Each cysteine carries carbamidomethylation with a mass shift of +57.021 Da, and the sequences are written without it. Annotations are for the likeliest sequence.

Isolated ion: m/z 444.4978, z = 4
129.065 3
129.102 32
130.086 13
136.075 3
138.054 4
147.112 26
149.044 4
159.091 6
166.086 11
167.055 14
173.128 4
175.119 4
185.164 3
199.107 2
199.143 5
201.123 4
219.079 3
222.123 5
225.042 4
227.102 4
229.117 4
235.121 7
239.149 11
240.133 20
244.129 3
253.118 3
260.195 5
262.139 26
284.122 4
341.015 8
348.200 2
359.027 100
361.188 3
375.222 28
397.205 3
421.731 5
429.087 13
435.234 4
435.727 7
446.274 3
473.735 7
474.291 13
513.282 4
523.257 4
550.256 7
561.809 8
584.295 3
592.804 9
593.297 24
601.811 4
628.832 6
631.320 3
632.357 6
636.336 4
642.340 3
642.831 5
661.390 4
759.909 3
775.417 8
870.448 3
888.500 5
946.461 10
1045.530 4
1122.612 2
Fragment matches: 147.112: y1, 262.139: y2, 375.222: y3, 474.291: y4, 775.417: y7, 888.500: y8, 513.282: y9^2, 1122.612: y10, 561.809: y10^2, 759.909: y14^2, 601.811: b11^2, 129.102: y1-H2O, 130.086: y1-NH3, 244.129: y2-H2O, 239.149: b2-H2O, 240.133: b2-NH3, 636.336: b6-NH3, 870.448: b8-NH3, 435.234: b8-H2O^2, 435.727: b8-NH3^2, 592.804: b11-H2O^2, 593.297: b11-NH3^2, 642.340: b12-H2O^2, 642.831: b12-NH3^2, 173.128: IS-CO internal, 199.107: PE-CO internal, 199.143: VV internal, 201.123: IS internal, 227.102: PE internal, 229.117: LD internal, 284.122: PEG internal, 348.200: LPH internal, 397.205: PEGL internal, 550.256: PHISD internal, 631.320: PEGLPH internal
Candidate peptides:
1) QKPEGLPHISDVVLDK - 0.99
Elemental formula: C79H131N21O25
Calculated monoisotopic mass: 1773.9625 Da
Species: Homo sapiens
Neutral mass: 1773.962 Da
Order not shown by the fragments: Q1-K2, P3-L6, S10-D11

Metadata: Sample: Homo sapiens. The sample: material: cultured cells; medium: RPMI 1640 with 10% fetal calf serum. How were the ions fragmented? By HCD.